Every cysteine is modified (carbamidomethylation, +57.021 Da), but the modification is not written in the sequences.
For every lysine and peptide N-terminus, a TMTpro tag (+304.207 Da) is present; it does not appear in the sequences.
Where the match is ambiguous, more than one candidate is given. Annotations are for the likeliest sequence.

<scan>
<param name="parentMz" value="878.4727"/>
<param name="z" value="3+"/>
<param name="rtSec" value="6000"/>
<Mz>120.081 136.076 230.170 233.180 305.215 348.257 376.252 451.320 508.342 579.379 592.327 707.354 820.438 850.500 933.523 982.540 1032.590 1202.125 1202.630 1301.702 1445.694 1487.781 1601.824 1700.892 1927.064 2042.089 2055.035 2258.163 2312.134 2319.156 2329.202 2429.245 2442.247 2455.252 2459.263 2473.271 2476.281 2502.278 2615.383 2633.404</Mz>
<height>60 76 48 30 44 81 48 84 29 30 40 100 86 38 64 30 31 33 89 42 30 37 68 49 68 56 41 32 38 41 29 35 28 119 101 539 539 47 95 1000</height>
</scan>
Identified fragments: 305.215 = whole tag, 348.257 = a1+, 376.252 = b1+, 451.320 = y1+, 508.342 = y2+, 579.379 = y3+, 592.327 = b3+, 707.354 = b4+, 820.438 = b5+, 933.523 = b6+, 1032.590 = b7+, 1202.630 = y9+, 1301.702 = y10+, 1487.781 = y11+, 1601.824 = y12+, 1700.892 = y13+, 1927.064 = y15+, 2042.089 = y16+, 2055.035 = b16+, 2258.163 = y18+, 2633.404 = prec+
Rank 1: ATDDIIVNWVNGTLSEAGK, carrying a sodium ion in place of a proton (+21.982 Da) at an undetermined site - highly likely
From protein: Plastin-3 (Pls3, Q63598)
Location: 519-537

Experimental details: This sample is of Rattus norvegicus origin. Sample conditions: material: hippocampus; time: aged (70 weeks old at start); tmt mix: ethanol gavage and water gavage rats; fraction: 6. The digest was prepared with trypsin. Acquisition was done on Q Exactive HF.